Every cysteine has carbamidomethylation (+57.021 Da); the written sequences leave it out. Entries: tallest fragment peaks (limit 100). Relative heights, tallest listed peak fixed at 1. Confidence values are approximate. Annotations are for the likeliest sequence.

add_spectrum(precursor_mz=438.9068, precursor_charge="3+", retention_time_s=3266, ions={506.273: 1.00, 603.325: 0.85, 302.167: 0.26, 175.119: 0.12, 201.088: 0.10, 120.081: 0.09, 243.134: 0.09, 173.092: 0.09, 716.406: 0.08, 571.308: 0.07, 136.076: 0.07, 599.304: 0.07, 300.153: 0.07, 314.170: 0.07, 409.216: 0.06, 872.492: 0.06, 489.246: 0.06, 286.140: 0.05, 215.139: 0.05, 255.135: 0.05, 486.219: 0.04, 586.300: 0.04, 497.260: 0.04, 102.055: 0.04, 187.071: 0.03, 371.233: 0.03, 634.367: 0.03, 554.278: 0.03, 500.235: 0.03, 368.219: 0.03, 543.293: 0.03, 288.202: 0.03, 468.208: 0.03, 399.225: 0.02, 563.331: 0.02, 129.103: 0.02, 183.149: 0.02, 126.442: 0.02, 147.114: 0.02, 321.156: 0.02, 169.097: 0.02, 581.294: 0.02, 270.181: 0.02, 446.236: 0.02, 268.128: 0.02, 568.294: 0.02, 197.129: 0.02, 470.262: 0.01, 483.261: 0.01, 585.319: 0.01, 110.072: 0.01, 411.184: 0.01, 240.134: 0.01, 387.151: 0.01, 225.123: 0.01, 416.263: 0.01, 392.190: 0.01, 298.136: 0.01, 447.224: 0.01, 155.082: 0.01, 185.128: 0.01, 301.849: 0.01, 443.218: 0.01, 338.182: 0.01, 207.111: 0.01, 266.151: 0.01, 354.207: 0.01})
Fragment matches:
m/z 506.273: y4
m/z 603.325: y5
m/z 302.167: y5^2
m/z 175.119: y1
m/z 201.088: b2
m/z 243.134: EL internal
m/z 173.092: a2
m/z 716.406: y6
m/z 571.308: a6
m/z 136.076: imm. Y
m/z 599.304: b6
m/z 300.153: LEG internal
m/z 314.170: b3
m/z 409.216: y3
m/z 872.492: y8
m/z 489.246: y4-17
m/z 286.140: EGV internal
m/z 215.139: EL-28 internal
m/z 586.300: y5-17
m/z 102.055: imm. E
m/z 187.071: EG internal
m/z 500.235: b5
m/z 399.225: LEGV internal
m/z 321.156: y2-17
m/z 169.097: PA internal
m/z 581.294: b6-18
m/z 270.181: GVL internal
m/z 268.128: EGV-18 internal
m/z 225.123: EL-18 internal
m/z 392.190: y3-17
m/z 443.218: b4
m/z 338.182: y2
m/z 266.151: PPA internal
Sequence: AELEGVLPPAYR
Probability: 99%
Next best: none close
Mods: none
Formula: C60H95N15O18
Theoretical neutral mass: 1313.6980 Da
Error: +0.5 ppm
Share of listed intensity explained: 82%
Bond coverage: 10 of 11
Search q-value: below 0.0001
Order not fixed by the main ion series: A1-E2

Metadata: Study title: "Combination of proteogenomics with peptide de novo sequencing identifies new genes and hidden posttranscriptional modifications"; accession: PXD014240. Sample organism: Sordaria macrospora. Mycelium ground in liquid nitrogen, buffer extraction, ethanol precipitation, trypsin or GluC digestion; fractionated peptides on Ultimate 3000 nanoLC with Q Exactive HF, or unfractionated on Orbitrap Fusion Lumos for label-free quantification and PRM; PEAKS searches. Conditions of this sample: strain: R19027 (wild type); genotype: wild type; genome: PRJNA391581; material: mycelium; time: 7 days; medium: BMM liquid medium; method: trypsin digestion, pH 8. Digestion protease: trypsin.